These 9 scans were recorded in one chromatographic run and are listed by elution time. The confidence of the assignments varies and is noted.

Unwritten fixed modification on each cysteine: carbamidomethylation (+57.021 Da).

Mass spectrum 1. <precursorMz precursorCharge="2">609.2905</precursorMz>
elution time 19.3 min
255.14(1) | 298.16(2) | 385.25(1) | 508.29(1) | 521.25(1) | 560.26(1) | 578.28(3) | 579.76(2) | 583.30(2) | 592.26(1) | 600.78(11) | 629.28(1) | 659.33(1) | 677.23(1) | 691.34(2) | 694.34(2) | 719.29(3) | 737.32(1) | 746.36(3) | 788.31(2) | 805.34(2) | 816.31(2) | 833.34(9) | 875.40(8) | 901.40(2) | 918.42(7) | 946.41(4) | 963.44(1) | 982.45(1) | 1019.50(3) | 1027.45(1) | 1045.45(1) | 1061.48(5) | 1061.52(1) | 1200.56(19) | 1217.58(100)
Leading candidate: RWESCNIPR, confident
Precursor mass error: -8.8 ppm | Measured neutral mass: 1216.566 Da
Ions assigned: {"385.25": "y3+", "659.33": "y5+", "746.36": "y6+", "875.40": "y7+", "1061.48": "y8+", "719.29": "b5+", "833.34": "b6+", "946.41": "b7+", "255.14": "y2-NH3+", "816.31": "b6-NH3+", "805.34": "a6+", "918.42": "a7+", "600.78": "p-NH3++", "1217.58": "p+"}

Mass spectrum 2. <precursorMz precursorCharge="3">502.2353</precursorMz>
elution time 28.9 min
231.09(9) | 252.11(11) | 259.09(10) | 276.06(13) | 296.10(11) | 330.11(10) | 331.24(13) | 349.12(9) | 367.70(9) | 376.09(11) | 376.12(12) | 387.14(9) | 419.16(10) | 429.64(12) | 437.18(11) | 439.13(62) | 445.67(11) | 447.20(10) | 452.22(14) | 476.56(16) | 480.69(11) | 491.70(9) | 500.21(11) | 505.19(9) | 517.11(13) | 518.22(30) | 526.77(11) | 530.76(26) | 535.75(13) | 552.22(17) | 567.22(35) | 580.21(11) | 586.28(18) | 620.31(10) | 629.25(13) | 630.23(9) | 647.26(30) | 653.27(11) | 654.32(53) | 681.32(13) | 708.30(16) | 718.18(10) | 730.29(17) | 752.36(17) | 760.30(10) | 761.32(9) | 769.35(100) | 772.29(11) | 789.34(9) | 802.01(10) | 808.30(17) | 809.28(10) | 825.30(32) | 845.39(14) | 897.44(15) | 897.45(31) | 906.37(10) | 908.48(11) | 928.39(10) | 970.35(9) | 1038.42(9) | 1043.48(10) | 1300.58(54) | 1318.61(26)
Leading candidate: SVEEYKDCYLAK, confident
Precursor mass error: -5.0 ppm | Measured neutral mass: 1503.684 Da
Ions assigned: {"331.24": "y3+", "654.32": "y5+", "769.35": "y6+", "897.45": "y7+", "530.76": "y8++", "1318.61": "y10+", "1043.48": "y8-NH3+", "586.28": "y9-H2O++", "1300.58": "y10-H2O+", "437.18": "internal CYL", "439.13": "internal DCY", "567.22": "internal YKDC"}

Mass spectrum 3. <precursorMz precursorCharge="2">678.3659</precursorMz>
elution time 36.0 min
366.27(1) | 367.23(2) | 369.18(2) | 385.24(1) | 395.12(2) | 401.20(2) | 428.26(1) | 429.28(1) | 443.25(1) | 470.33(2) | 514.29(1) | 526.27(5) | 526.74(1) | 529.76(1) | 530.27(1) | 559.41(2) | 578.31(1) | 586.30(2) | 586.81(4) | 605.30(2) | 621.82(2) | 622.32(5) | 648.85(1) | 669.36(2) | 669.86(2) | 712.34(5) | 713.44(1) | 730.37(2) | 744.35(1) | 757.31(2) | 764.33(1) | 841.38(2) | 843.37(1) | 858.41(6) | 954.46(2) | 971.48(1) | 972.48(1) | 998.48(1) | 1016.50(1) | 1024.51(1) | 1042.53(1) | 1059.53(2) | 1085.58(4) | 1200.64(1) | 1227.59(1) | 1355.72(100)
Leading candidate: IALSLEGEDRPR, confident
Precursor mass error: -2.4 ppm | Measured neutral mass: 1354.717 Da
Ions assigned: {"428.26": "y3+", "971.48": "y8+", "529.76": "y9++", "586.30": "y10++", "621.82": "y11++", "385.24": "b4+", "526.27": "y4-NH3+", "841.38": "y7-NH3+", "954.46": "y8-NH3+", "367.23": "b4-H2O+", "669.36": "p-H2O++", "669.86": "p-H2O++ 13C", "972.48": "y8+ 13C"}

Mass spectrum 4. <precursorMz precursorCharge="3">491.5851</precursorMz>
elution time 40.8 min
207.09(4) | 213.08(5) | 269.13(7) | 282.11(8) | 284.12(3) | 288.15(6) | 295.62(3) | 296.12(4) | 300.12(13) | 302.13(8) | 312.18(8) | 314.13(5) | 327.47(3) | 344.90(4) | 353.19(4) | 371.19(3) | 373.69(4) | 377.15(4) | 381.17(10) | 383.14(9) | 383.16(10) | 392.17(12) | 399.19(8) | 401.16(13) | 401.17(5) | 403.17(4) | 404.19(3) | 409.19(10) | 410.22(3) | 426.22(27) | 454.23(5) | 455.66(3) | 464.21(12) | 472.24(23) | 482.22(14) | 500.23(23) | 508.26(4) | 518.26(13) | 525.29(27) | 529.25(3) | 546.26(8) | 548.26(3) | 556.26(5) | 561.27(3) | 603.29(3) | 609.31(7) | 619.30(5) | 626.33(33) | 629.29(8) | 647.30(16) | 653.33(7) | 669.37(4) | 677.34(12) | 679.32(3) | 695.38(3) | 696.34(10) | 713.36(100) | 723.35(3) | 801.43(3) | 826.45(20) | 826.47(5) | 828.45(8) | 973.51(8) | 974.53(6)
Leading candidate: TPDSVFISTVNHR, confident
Precursor mass error: -5.7 ppm | Measured neutral mass: 1471.733 Da
Ions assigned: {"312.18": "y2+", "426.22": "y3+", "525.29": "y4+", "626.33": "y5+", "713.36": "y6+", "826.45": "y7+", "973.51": "y8+", "314.13": "b3+", "401.16": "b4+", "500.23": "b5+", "647.30": "b6+", "409.19": "y3-NH3+", "508.26": "y4-NH3+", "609.31": "y5-NH3+", "696.34": "y6-NH3+", "677.34": "y12-H2O++", "296.12": "b3-H2O+", "383.16": "b4-H2O+", "482.22": "b5-H2O+", "629.29": "b6-H2O+", "472.24": "a5+", "619.30": "a6+", "282.11": "internal PDS-H2O", "284.12": "internal DSV-H2O", "300.12": "internal PDS", "302.13": "internal DSV", "399.19": "internal PDSV", "546.26": "internal PDSVF"}

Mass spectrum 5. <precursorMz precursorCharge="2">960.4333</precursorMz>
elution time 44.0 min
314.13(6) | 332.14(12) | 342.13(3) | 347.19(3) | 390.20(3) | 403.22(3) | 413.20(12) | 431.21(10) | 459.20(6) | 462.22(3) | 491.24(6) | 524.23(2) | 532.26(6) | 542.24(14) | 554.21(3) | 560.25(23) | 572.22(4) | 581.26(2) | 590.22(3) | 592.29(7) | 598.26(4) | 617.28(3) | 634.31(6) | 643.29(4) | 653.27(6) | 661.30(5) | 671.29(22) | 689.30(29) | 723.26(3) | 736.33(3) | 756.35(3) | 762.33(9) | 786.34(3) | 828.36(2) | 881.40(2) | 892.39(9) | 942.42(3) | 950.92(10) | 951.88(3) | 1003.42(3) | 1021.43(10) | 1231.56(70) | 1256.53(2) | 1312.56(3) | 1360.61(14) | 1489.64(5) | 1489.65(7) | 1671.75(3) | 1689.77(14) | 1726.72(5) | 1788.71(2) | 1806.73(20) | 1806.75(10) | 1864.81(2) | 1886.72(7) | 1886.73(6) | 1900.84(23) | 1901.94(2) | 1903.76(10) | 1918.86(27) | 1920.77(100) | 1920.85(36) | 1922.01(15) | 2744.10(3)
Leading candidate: TETVEEPIEEETADAEK, confident
Precursor mass error: -0.6 ppm | Measured neutral mass: 1918.852 Da
Ions assigned: {"347.19": "y3+", "462.22": "y4+", "634.31": "y6+", "892.39": "y8+", "1021.43": "y9+", "1231.56": "y11+", "1360.61": "y12+", "1489.65": "y13+", "1689.77": "y15+", "332.14": "b3+", "431.21": "b4+", "560.25": "b5+", "689.30": "b6+", "786.34": "b7+", "617.28": "y6-NH3+", "1003.42": "y9-H2O+", "736.33": "y13-H2O++", "1671.75": "y15-H2O+", "314.13": "b3-H2O+", "413.20": "b4-H2O+", "542.24": "b5-H2O+", "671.29": "b6-H2O+", "403.22": "a4+", "532.26": "a5+", "661.30": "a6+", "459.20": "internal ETVE"}

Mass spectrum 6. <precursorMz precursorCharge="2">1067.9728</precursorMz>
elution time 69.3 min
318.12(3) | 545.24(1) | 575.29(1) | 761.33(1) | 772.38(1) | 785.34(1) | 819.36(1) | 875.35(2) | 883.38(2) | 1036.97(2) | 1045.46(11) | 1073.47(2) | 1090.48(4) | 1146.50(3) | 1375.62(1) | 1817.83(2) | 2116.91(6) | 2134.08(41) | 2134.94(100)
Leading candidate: WMLNSEDLTPEDEM(ox)PVGR, fairly confident
Precursor mass error: -1.7 ppm | Measured neutral mass: 2133.931 Da
Ions assigned: {"575.29": "y5+", "819.36": "y7+", "1045.46": "y9+", "1146.50": "y10+", "1817.83": "y16+", "318.12": "b2+", "545.24": "b4+", "761.33": "b6+", "1090.48": "b9+", "1073.47": "b9-NH3+", "2134.94": "p+"}

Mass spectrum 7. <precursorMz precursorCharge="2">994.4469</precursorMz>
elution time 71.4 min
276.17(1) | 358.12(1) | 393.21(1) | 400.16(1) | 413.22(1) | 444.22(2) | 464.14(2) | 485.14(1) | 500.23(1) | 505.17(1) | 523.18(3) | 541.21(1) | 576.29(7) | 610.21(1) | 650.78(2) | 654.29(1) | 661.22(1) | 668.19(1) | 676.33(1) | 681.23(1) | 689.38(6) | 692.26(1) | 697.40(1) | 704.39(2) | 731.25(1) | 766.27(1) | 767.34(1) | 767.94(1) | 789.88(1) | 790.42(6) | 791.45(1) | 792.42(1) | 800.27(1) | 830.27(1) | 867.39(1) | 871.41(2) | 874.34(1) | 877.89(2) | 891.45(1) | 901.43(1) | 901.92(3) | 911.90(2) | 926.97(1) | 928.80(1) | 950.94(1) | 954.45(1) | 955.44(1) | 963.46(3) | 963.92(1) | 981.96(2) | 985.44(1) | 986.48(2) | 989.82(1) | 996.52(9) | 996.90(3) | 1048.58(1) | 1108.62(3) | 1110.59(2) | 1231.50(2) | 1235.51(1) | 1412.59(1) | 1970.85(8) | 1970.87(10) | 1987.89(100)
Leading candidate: SQCTSDSDGFLTIGCLAR, fairly confident
Precursor mass error: +0.9 ppm | Measured neutral mass: 1986.879 Da
Ions assigned: {"576.29": "y5+", "689.38": "y6+", "790.42": "y7+", "950.94": "y17++", "766.27": "b7+", "1412.59": "b13+", "877.89": "y16-H2O++", "358.12": "b3-H2O+", "661.22": "b6-H2O+", "985.44": "p-H2O++", "1987.89": "p+"}

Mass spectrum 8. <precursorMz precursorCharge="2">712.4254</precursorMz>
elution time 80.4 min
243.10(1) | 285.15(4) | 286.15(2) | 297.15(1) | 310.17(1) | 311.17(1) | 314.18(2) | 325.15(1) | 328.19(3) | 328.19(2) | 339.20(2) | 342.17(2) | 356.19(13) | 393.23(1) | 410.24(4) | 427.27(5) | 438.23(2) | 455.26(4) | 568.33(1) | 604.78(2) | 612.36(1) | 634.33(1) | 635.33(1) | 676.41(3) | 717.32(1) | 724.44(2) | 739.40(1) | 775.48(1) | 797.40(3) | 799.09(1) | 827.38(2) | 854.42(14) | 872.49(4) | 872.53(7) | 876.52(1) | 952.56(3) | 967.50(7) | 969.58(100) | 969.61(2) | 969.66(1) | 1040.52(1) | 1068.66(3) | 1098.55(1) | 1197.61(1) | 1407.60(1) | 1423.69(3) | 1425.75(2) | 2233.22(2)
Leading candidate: QVQVRLVEPLSR, tentative
Measured neutral mass: 1422.836 Da
Ions assigned: {"969.58": "y8+", "1068.66": "y9+", "356.19": "b3+", "455.26": "b4+", "724.44": "b6+", "952.56": "b8+", "438.23": "b4-NH3+", "328.19": "a3+", "427.27": "a4+"}
Another precursor seems to contribute: EVVMLGYGSMIAR (2+, m/z 713.37): b3+ 328.19, y6+ 634.33, y7+ 797.40, y8+ 854.42, y9+ 967.50, y10+ 1098.55, y11+ 1197.61

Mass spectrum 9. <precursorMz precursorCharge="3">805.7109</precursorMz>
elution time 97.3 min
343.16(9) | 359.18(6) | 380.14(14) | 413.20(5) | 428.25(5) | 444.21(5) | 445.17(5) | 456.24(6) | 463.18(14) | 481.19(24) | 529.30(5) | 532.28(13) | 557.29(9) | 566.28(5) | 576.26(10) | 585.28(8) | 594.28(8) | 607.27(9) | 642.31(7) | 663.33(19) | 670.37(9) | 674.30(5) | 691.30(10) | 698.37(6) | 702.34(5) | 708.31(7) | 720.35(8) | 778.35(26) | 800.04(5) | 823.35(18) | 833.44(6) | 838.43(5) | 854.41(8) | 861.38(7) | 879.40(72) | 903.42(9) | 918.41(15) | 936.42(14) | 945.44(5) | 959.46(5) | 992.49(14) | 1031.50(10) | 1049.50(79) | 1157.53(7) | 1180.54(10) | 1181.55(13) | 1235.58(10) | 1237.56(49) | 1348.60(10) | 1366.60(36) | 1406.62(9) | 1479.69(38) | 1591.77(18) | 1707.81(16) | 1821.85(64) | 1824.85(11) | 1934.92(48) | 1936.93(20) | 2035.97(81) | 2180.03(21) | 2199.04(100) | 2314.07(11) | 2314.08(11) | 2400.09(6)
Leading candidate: TDYTLNDILEGMGITDMFTHK, confident
Precursor mass error: -1.0 ppm | Source protein: Thyroxine-binding globulin (LOC109063184, A0A8C1XCG6) | Measured neutral mass: 2414.111 Da
Ions assigned: {"532.28": "y4+", "663.33": "y5+", "778.35": "y6+", "879.40": "y7+", "992.49": "y8+", "1180.54": "y10+", "1237.56": "y11+", "1479.69": "y13+", "1707.81": "y15+", "854.41": "y15++", "1821.85": "y16+", "1934.92": "y17+", "2035.97": "y18+", "2199.04": "y19+", "2314.07": "y20+", "1157.53": "y20++", "380.14": "b3+", "481.19": "b4+", "594.28": "b5+", "708.31": "b6+", "823.35": "b7+", "936.42": "b8+", "1049.50": "b9+", "1235.58": "b11+", "1366.60": "b12+", "861.38": "y7-H2O+", "959.46": "y17-NH3++", "463.18": "b4-H2O+", "576.26": "b5-H2O+", "691.30": "b6-NH3+", "918.41": "b8-H2O+", "1031.50": "b9-H2O+", "1348.60": "b12-H2O+", "1406.62": "b13-NH3+", "566.28": "a5+", "800.04": "p-NH3+++", "343.16": "internal LND", "444.21": "internal TLND", "456.24": "internal LNDI", "1181.55": "y10+ 13C"}

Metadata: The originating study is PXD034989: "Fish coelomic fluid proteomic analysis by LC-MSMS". The sample was digested using trypsin. The peptides were measured on timsTOF Pro.